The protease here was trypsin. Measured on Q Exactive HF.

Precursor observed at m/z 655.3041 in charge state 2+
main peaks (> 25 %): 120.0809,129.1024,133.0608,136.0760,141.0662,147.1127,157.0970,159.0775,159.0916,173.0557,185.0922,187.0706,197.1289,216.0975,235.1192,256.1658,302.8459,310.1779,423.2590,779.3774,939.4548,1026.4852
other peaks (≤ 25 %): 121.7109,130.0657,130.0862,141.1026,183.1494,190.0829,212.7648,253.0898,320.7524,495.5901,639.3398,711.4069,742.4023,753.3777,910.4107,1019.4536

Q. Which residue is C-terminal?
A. That is lysine (K).

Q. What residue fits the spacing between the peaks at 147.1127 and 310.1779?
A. The residue matching the gap of 163.0652 is tyrosine (Y), residue mass 163.0633.

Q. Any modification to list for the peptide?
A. None to report.

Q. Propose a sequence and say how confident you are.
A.
- ADPSWNTDLYK: near certain, 99%

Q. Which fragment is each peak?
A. 147.1127 y(1) | 310.1779 y(2) | 423.2590 y(3) | 639.3398 y(5) | 753.3777 y(6) | 939.4548 y(7) | 1026.4852 y(8) | 187.0706 b(2) | 129.1024 y(1)-H2O | 130.0862 y(1)-NH3 | 159.0775 a(2) | 136.0760 imm. Y | 159.0916 imm. W

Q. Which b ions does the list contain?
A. b2.

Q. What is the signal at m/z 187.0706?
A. m/z 187.0706 is assigned as b(2), that is, the first 2 residues (AD), charge 1+.

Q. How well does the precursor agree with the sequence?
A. -3.8 ppm, based on a calculated m/z of 655.3066.